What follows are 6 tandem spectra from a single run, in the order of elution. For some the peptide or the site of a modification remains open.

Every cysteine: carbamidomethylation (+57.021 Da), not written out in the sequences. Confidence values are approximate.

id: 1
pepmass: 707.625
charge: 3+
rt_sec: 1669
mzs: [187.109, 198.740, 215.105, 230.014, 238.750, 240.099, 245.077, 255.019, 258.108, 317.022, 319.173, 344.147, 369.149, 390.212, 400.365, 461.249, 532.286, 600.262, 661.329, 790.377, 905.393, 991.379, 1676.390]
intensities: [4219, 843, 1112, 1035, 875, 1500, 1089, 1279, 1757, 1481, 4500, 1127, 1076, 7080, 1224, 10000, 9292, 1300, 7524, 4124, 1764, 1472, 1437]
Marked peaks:
319.173: y3
390.212: y4
461.249: y5
532.286: y6
661.329: y7
790.377: y8
905.393: y9
215.105: b2
344.147: b3
600.262: b5
187.109: a2
240.099: int. EQ-H2O
245.077: int. ED
258.108: int. EQ
Best match: DVEQQEEEDNDEEAAAGSR (0.99)
Mods: none; Chemical formula: C81H125N25O42; Calculated mass: 2119.8414 Da; Share of listed intensity explained: 84%; Bonds covered: 10 of 18; Organism: Homo sapiens; Residues whose order the peaks leave open: D1-V2, E6-N10, G17-R19

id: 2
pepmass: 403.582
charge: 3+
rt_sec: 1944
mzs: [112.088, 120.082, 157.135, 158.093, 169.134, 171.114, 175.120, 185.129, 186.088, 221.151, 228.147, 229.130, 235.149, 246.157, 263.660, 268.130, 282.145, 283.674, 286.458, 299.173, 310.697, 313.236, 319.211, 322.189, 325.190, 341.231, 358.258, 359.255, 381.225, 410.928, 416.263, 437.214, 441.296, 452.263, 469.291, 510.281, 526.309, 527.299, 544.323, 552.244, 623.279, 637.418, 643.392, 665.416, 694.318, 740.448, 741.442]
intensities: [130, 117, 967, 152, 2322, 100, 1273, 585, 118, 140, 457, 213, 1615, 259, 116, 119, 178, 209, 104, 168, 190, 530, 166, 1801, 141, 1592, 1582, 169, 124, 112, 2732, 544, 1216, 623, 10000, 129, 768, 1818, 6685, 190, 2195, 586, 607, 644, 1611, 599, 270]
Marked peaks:
175.120: y1
246.157: y2
416.263: y4
544.323: y5
643.392: y6
740.448: y7
228.147: b2
341.231: b3
469.291: b4
235.149: b4 2+
283.674: b5 2+
665.416: b6
158.093: y1-NH3
229.130: y2-NH3
527.299: y5-NH3
452.263: b4-NH3
313.236: a3
441.296: a4
637.418: a6
157.135: int. AL-CO
171.114: int. GL
185.129: int. AL
186.088: int. QG
299.173: int. QGL
325.190: int. QPV
112.088: immonium R-NH3
Best match: RALQPVQGLAR (0.99)
Mods: none; Chemical formula: C52H93N19O14; Calculated mass: 1207.7149 Da; Share of listed intensity explained: 72%; Bonds covered: 8 of 10; Organism: Homo sapiens; Residues whose order the peaks leave open: R1-A2, G8-L9

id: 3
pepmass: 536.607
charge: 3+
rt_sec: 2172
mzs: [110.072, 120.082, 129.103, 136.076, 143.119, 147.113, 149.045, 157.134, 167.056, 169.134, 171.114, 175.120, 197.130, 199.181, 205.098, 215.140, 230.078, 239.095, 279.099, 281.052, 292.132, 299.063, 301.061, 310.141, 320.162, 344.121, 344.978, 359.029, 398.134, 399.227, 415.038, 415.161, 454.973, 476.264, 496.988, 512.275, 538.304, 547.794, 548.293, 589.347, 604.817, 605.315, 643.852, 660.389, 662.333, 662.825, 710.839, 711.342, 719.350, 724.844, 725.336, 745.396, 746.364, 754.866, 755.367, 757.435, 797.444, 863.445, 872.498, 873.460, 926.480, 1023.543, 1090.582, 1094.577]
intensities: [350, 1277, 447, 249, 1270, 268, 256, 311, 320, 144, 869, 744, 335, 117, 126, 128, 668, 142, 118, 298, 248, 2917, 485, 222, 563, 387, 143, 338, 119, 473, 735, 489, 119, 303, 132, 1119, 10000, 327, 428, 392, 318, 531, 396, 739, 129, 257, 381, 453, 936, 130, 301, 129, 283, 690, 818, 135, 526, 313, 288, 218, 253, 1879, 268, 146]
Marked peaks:
320.162: y3
476.264: y4
589.347: y5
660.389: y6
797.444: y7
399.227: y7 2+
926.480: y8
1023.543: y9
512.275: y9 2+
1094.577: y10
547.794: y10 2+
604.817: y11 2+
662.333: y12 2+
719.350: y13 2+
754.866: y14 2+
171.114: b2
205.098: y2-H2O
710.839: y13-NH3 2+
143.119: a2
344.121: int. NDN
415.161: int. ANDN
110.072: immonium H
120.082: immonium F
548.293: y10 2+ isotope
711.342: y13-NH3 2+ isotope
755.367: y14 2+ isotope
Best match: VANDNAPEHALRPGF (0.99)
Mods: none; Chemical formula: C70H106N22O22; Calculated mass: 1606.7852 Da; Share of listed intensity explained: 40%; Bonds covered: 12 of 14; Organism: Homo sapiens; Residues whose order the peaks leave open: P13-F15

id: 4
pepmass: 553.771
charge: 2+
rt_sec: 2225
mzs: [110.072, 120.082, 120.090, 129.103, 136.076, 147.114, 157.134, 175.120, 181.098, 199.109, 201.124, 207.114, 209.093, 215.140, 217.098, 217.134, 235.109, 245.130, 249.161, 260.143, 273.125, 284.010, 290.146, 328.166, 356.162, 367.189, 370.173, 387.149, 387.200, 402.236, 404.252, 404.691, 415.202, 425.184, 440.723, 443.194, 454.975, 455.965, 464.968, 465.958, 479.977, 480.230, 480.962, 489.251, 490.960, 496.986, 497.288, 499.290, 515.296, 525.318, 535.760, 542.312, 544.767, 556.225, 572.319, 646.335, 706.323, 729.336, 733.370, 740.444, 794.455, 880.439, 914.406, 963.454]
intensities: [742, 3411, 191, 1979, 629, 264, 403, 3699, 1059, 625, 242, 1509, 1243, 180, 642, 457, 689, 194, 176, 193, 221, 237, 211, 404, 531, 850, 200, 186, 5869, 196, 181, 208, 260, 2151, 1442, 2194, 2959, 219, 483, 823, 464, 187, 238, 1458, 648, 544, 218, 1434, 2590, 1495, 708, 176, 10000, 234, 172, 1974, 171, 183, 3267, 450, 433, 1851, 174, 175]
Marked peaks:
175.120: y1
290.146: y2
387.200: y3
515.296: y4
646.335: y5
733.370: y6
367.189: y6 2+
880.439: y7
440.723: y7 2+
489.251: y8 2+
370.173: y3-NH3
497.288: y4-H2O
209.093: b2-H2O
356.162: b3-H2O
443.194: b4-H2O
914.406: b8-H2O
199.109: a2
544.767: parent-H2O 2+
207.114: int. FS-CO
217.098: int. FS-H2O
217.134: int. PF-CO
235.109: int. FS
245.130: int. PF
260.143: int. MK
120.082: immonium F
Best match: EPFSMKPDR (0.99)
Mods: none; Chemical formula: C48H75N13O15S; Calculated mass: 1105.5226 Da; Share of listed intensity explained: 67%; Bonds covered: 8 of 8; Organism: Homo sapiens; Residues whose order the peaks leave open: none

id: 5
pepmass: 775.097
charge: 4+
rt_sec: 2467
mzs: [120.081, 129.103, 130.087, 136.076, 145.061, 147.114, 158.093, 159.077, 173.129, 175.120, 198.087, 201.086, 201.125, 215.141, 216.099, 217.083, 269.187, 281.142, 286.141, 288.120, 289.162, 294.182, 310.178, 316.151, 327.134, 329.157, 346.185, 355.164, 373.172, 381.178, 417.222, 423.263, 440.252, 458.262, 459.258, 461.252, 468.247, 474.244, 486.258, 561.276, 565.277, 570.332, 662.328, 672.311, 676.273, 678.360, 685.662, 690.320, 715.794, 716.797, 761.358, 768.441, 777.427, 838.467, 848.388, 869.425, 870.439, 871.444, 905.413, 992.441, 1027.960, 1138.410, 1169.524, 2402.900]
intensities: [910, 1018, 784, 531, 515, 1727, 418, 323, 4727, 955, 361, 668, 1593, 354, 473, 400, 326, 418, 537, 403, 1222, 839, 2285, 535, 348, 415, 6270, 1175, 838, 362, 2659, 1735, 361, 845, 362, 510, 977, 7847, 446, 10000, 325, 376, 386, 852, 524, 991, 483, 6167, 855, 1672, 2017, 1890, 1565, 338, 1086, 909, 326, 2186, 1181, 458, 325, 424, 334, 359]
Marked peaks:
175.120: y1
289.162: y3
346.185: y4
417.222: y5
474.244: y6
561.276: y7
281.142: y7 2+
690.320: y8
761.358: y9
381.178: y9 2+
848.388: y10
905.413: y11
992.441: y12
158.093: y1-NH3
329.157: y4-NH3
672.311: y8-H2O
145.061: int. GS
159.077: int. SA
173.129: int. SL-CO
198.087: int. AGS-H2O
201.086: int. EA
201.125: int. SL
216.099: int. AGS
217.083: int. SE
286.141: int. LDG
288.120: int. SEA
316.151: int. SLD
373.172: int. SLDG
Best match: SRLQDSRSLDGLSEACGGAGSSGSAESGAGGGR picked at isotope +1 (0.60) / SRLQ(+0.98)DSRSLDGLSEACGGAGSSGSAESGAGGGR (0.30)
Organism: Homo sapiens

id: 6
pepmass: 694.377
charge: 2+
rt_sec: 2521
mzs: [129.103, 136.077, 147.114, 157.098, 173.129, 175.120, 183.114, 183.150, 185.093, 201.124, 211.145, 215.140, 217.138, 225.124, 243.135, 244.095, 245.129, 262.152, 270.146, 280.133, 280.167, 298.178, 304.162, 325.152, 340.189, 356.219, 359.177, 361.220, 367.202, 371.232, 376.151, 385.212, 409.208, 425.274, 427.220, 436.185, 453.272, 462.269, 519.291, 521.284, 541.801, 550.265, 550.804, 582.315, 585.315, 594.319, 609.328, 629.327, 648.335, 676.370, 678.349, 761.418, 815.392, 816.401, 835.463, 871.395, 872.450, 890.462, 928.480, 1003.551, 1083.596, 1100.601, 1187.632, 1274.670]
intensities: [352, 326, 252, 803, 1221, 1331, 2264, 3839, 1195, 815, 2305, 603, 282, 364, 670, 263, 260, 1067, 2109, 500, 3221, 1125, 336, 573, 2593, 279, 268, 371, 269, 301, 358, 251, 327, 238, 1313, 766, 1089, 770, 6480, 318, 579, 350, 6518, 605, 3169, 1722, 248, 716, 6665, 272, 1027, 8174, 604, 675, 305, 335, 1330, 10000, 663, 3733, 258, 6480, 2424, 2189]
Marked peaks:
175.120: y1
262.152: y2
361.220: y3
462.269: y4
519.291: y5
648.335: y6
761.418: y7
890.462: y8
1003.551: y9
1100.601: y10
550.804: y10 2+
1187.632: y11
594.319: y11 2+
1274.670: y12
201.124: b2
385.212: b4
245.129: y2-NH3
872.450: y8-H2O
541.801: y10-H2O 2+
585.315: y11-H2O 2+
629.327: y12-NH3 2+
183.114: b2-H2O
270.146: b3-H2O
367.202: b4-H2O
609.328: b6-H2O
173.129: a2
157.098: int. SP-CO
183.150: int. PL-CO
185.093: int. SP
211.145: int. PL
215.140: int. LE-CO
225.124: int. LE-H2O
243.135: int. LE
280.167: int. SPL-H2O
298.178: int. SPL
340.189: int. PLE
356.219: int. LEL
427.220: int. SPLE
453.272: int. PLEL
582.315: int. PLELE
Best match: ISSPLELEGTVSR (0.99)
Mods: none; Chemical formula: C59H102N16O22; Calculated mass: 1386.7355 Da; Share of listed intensity explained: 90%; Bonds covered: 12 of 12; Organism: Homo sapiens; Residues whose order the peaks leave open: none

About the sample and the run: The sample derives from Homo sapiens. For these spectra the fragmentation method was HCD.